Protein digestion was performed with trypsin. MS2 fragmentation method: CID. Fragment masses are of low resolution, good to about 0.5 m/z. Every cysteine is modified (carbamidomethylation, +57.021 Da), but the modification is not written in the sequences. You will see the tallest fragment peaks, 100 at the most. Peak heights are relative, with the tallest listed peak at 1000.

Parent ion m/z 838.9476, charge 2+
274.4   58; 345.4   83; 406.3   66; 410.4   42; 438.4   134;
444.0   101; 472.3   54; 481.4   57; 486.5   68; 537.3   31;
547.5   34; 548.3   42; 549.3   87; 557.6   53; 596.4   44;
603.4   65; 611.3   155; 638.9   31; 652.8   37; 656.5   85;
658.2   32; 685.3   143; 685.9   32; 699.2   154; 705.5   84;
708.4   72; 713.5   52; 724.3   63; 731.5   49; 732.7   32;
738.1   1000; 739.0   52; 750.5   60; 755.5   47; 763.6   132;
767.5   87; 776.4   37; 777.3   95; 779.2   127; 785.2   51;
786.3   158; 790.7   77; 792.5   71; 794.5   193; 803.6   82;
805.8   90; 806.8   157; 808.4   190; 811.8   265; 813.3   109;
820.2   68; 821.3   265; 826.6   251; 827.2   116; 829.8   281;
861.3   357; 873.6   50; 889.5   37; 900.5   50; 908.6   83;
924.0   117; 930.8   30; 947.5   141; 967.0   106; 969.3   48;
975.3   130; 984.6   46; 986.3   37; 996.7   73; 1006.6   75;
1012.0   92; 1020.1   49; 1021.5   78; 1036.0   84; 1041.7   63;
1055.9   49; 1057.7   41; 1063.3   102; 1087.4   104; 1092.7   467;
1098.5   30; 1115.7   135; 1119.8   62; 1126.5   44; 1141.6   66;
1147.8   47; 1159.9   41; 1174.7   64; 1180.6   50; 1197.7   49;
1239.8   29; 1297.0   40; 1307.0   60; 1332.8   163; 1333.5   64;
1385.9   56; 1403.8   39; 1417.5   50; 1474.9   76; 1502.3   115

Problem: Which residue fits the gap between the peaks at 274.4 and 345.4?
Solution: Observed 71.0, residue mass 71.0, matched to alanine (A).

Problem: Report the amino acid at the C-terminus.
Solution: R, that is, arginine.

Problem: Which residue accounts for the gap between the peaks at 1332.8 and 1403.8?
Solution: It works out to 71.0, which fits alanine (A) (residue mass 71.0).

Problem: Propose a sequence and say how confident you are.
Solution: TTPADVGYSEVLVAVR
Estimated probability: 0.99

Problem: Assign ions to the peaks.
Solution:
y2	274.4
y3	345.4
y5	557.6
y6	656.5
y10	1092.7
y11^2+	596.4
y14^2+	738.1
b10	1021.5
b13	1332.8
b14	1403.8
y7-18	767.5
y11-17	1174.7